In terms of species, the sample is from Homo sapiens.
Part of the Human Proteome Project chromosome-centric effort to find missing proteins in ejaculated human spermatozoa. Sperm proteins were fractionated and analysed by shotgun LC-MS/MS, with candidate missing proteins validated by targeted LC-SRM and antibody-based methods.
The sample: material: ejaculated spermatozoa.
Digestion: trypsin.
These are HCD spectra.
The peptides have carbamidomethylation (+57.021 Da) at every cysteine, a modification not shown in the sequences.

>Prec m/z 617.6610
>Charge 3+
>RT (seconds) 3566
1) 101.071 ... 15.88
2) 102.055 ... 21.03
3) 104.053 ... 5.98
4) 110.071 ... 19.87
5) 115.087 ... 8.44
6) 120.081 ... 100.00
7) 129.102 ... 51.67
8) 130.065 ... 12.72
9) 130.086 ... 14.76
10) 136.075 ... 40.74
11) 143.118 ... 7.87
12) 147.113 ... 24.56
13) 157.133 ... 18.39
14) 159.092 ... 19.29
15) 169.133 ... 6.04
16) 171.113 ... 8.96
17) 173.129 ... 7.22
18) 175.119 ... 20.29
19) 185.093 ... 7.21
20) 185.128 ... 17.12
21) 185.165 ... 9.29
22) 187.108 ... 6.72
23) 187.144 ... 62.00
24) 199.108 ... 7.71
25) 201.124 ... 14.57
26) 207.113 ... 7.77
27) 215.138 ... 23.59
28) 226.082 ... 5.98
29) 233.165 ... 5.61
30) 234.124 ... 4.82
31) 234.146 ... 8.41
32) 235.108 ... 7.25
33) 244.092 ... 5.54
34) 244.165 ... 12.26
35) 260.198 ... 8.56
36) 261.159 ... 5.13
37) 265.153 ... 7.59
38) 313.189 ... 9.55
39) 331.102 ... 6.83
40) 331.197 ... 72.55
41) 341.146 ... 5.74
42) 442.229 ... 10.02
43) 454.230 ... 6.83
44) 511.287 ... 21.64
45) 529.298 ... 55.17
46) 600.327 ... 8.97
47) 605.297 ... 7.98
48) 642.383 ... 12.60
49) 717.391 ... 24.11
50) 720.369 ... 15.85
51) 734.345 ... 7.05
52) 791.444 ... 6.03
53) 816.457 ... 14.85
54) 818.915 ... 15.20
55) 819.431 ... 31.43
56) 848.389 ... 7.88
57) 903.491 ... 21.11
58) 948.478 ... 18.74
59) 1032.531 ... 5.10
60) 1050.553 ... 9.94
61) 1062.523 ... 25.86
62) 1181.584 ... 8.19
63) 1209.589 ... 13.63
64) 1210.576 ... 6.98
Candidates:
- TIYRDAVENFLPTPSK [confident, 99%]
Monoisotopic mass: 1849.9574 Da
Mass error: +2.0 ppm
Intensity explained: 69%
Bonds covered: 10 of 15
Protein: Dynein axonemal heavy chain 3 (DNAH3, Q8TD57)
Position in protein: 2253-2268
Species: Homo sapiens
Observed mass: 1849.961 Da
Assigned peaks:
ion	m/z
imm F	120.081
y3	331.197
a2	187.144
y5	529.298
y1-H2O	129.102
imm Y	136.075
b7	819.431
b9	1062.523
y1	147.113
b2	215.138
y5-H2O	511.287
y8	903.491
imm E	102.055
b8	948.478
b6	720.369
y14++	818.915
y1-NH3	130.086
b10	1209.589
y6	642.383
y3-H2O	313.189
int. AV	171.113
y2	234.146
b10++	605.297
int. AV-CO	143.118
int. PT	199.108
y5++	265.153
int. PS	185.093
a7	791.444
int. EN-H2O	226.082
int. FL-CO	233.165
int. EN	244.092
int. FL	261.159
y9	1032.531